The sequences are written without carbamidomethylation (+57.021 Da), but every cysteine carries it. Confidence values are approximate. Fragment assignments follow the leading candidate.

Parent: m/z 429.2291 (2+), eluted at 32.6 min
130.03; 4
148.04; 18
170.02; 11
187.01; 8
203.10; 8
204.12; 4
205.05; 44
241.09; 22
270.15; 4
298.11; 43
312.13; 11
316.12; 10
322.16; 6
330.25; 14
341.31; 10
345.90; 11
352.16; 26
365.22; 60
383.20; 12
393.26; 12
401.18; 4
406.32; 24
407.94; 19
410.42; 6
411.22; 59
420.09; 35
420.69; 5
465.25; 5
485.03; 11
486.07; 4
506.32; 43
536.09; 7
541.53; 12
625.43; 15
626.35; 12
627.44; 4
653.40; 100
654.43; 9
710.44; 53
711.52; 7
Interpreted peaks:
148.04	y1+
205.05	y2+
352.16	y3+
465.25	y4+
322.16	b3+
393.26	b4+
506.32	b5+
653.40	b6+
710.44	b7+
130.03	y1-H2O+
187.01	y2-H2O+
625.43	a6+
420.09	parent-H2O++
654.43	b6+ 13C
711.52	b7+ 13C
Putative peptide: AIHALFGE - high, 99%
Formula: C40H60N10O11
Calculated monoisotopic mass: 856.4443 Da
Intensity explained: 50%
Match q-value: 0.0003
Measured neutral mass: 856.444 Da
Order taken from the database: A1-H3

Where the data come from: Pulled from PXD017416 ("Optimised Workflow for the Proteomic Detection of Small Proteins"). Sample origin: Bacillus subtilis subsp. subtilis str. 168. Experimental condition: strain: 168 trp+; material: cells (intracellular proteins); extract: Lys-C digest; method: LTQ Orbitrap Elite, CID. Method used for fragmentation: CID. Fragments were measured at unit resolution, so match them within 0.5 m/z.